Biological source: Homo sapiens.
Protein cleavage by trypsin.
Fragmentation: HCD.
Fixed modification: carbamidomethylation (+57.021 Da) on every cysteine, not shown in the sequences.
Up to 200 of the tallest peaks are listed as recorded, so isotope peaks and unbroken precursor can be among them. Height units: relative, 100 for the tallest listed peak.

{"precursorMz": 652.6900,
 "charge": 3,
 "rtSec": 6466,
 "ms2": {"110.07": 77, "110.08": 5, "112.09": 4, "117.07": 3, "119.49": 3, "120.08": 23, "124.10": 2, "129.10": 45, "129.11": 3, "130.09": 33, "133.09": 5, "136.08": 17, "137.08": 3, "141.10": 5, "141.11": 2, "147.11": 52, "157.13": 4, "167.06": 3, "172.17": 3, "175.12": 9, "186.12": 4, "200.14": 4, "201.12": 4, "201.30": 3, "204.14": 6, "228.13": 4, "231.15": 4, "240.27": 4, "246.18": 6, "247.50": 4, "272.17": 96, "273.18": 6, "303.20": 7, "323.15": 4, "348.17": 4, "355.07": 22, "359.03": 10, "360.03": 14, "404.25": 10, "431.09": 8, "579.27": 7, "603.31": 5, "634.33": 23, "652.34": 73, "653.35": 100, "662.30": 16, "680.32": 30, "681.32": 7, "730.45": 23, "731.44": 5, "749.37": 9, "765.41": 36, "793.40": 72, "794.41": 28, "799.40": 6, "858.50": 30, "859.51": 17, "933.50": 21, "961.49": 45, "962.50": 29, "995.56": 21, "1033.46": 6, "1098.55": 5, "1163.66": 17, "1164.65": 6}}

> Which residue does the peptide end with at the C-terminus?
Lysine (K)

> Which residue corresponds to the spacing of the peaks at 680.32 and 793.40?
That is a gap of 113.08, so it matches leucine or isoleucine (L/I) (residue mass 113.08).

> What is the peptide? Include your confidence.
RCVYTIPAHQNLVTGVK 0.99

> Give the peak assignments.
147.11 [y1] | 246.18 [y2] | 303.20 [y3] | 404.25 [y4] | 730.45 [y7] | 858.50 [y8] | 995.56 [y9] | 1163.66 [y11] | 579.27 [b4] | 680.32 [b5] | 793.40 [b6] | 961.49 [b8] | 1098.55 [b9] | 129.10 [y1-18] | 130.09 [y1-17] | 662.30 [b5-18] | 765.41 [a6] | 933.50 [a8] | 200.14 [int. NL-28] | 201.12 [int. VT] | 228.13 [int. NL] | 110.07 [imm H] | 112.09 [imm R-17] | 136.08 [imm Y] | 137.08 [imm Y iso1] | 681.32 [b5 iso1] | 794.41 [b6 iso1] | 859.51 [y8 iso1] | 962.50 [b8 iso1]

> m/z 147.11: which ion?
m/z 147.11 is y1: the last residue (K), charge 1+.

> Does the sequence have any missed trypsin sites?
missed=1; after R1.

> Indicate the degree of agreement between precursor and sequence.
The m/z should be 652.6876 in theory, so the error is +3.6 ppm.